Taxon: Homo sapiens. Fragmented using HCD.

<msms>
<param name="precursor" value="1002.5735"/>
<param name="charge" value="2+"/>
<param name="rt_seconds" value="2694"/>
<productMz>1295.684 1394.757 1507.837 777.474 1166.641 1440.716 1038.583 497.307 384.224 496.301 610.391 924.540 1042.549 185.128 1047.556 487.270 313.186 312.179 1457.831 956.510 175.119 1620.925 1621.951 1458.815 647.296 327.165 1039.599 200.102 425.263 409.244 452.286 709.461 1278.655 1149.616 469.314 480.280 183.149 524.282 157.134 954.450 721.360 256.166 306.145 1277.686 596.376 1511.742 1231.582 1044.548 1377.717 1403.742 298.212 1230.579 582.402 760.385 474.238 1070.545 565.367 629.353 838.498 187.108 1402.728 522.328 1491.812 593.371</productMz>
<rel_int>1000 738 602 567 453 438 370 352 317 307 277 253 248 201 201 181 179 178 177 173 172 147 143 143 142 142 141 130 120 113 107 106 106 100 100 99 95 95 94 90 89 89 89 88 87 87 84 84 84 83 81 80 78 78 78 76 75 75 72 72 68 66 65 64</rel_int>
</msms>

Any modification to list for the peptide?
No reportable modification.

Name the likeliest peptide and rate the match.
* ALAQLLVEQNFPAIAIHR (confidence 99%)

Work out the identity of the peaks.
175.119 [y1]; 312.179 [y2]; 425.263 [y3]; 496.301 [y4]; 777.474 [y7]; 924.540 [y8]; 1038.583 [y9]; 1166.641 [y10]; 1295.684 [y11]; 1394.757 [y12]; 1507.837 [y13]; 1620.925 [y14]; 185.128 [b2]; 256.166 [b3]; 384.224 [b4]; 497.307 [b5]; 610.391 [b6]; 709.461 [b7]; 838.498 [b8]; 1149.616 [y10-NH3]; 1277.686 [y11-H2O]; 1278.655 [y11-NH3]; 1377.717 [y12-NH3]; 480.280 [b5-NH3]; 593.371 [b6-NH3]; 1491.812 [b14-NH3]; 157.134 [a2]; 469.314 [a5]; 200.102 [internal AQ]; 298.212 [internal IAI]; 313.186 [internal LAQ]
Looks chimeric with: SVSAFAPIC[Carbamidomethyl]NPVLC[Carbamidomethyl]PWGK (2+), giving 187.108 [b2]; 487.270 [y4]; 647.296 [y5]; 760.385 [y6]; 1070.545 [y9]; 1230.579 [y10]; 1440.716 [y12]; 1511.742 [y13]